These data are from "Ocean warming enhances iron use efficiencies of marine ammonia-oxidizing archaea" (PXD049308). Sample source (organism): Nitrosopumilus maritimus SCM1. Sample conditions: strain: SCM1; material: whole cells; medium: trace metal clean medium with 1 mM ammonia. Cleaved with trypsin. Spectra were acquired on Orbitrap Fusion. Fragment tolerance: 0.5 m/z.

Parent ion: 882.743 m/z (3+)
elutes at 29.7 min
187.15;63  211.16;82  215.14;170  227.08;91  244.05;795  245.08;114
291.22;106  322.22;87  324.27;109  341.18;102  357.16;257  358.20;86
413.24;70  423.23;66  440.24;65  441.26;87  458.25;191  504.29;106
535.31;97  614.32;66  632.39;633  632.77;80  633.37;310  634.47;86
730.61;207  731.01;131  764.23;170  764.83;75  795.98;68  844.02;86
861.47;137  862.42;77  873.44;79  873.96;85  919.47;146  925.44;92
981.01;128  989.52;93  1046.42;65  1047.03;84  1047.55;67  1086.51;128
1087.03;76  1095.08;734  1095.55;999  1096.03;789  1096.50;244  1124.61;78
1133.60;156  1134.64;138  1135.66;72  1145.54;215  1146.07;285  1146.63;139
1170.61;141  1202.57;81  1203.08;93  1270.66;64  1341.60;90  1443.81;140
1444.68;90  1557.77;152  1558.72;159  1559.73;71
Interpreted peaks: {"y3": 291.22, "y5": 535.31, "y6": 632.39, "y9": 919.47, "y11": 1170.61, "y13": 1443.81, "y18++": 1046.42, "y19++": 1095.08, "y20++": 1145.54, "y20+++": 764.23, "b2": 244.05, "b3": 357.16, "b4": 458.25, "y2-NH3": 187.15, "y6-H2O": 614.32, "b2-NH3": 227.08, "b4-H2O": 440.24, "b4-NH3": 441.26, "b18-H2O++": 1047.55, "b19-H2O++": 1096.03, "b3 M+1": 358.20, "y13 M+1": 1444.68}
Match: DQLTPDQYEIC[+57.0215]INHGTEPPFSGK
Confidence: 0.99
PTMs: carbamidomethylation on C11; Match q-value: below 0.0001; Protein match: peptide-methionine (R)-S-oxide reductase (Nmar_0697, A9A4A4); Location: 14-36; Precursor neutral mass: 2645.207 Da; Order not shown by the fragments: D1-Q2, D6-I10, C11-I12, N13-H14, G15-E17, P19-F20, S21-K23